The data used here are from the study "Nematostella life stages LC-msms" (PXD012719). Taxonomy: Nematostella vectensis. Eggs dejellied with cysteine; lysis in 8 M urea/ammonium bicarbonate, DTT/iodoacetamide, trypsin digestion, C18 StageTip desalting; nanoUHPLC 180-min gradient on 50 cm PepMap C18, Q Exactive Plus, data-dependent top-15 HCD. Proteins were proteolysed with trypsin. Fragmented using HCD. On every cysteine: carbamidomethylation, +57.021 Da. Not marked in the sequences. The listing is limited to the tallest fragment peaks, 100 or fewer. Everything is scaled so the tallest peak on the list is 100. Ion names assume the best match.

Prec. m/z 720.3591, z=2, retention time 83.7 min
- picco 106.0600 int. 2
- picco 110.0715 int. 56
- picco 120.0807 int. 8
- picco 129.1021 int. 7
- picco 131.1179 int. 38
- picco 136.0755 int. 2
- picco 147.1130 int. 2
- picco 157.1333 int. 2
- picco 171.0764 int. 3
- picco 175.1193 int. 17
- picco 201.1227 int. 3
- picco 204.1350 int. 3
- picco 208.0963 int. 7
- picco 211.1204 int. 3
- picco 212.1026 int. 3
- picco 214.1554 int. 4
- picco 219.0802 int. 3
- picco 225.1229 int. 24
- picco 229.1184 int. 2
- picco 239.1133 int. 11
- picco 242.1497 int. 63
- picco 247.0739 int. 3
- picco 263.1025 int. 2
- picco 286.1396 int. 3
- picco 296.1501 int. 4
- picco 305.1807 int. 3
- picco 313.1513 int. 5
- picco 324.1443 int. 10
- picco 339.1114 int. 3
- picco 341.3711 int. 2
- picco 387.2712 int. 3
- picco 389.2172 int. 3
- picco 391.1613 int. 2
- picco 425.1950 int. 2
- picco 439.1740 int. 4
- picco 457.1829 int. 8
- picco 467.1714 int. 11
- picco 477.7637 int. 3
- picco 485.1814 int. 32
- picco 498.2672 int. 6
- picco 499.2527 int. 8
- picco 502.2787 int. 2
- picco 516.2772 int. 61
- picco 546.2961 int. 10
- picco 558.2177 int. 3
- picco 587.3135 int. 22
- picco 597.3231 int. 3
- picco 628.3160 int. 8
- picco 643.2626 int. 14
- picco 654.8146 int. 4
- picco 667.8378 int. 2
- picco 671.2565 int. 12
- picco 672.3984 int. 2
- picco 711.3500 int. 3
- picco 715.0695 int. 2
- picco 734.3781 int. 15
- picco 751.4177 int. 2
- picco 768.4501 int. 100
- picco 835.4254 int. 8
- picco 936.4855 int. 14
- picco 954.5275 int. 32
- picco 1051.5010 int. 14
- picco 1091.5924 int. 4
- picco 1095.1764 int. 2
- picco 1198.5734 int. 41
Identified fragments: y1 +K = 147.11, y2 +G = 204.14, y3 +T = 305.18, y5 +PN = 516.28, y6 +A = 587.31, y7 +F = 734.38, y8 +T = 835.43, y9 +T = 936.49, y10 +D = 1051.50, y11 +F = 1198.57, b2 +LQ = 242.15, b3 +F = 389.22, y1-H2O = 129.10, y5-H2O = 498.27, y5-NH3 = 499.25, y12-H2O(2+) = 654.81, b2-NH3 = 225.12, a2 = 214.16, prec-H2O(2+) = 711.35, internal PN = 212.10, internal FD = 263.10, internal PNT = 313.15, internal QFD = 391.16, imm F = 120.08
Proposed peptide: LQFDTTFAPNTGK
Reliability: 0.99
PTMs: none | Calculated mass: 1438.7092 Da | Precursor error: -3.9 ppm | Share of listed intensity explained: 43% | Backbone bonds with an ion: 10 of 12 | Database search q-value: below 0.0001 | Taxon: Nematostella vectensis | Measured neutral mass: 1438.704 Da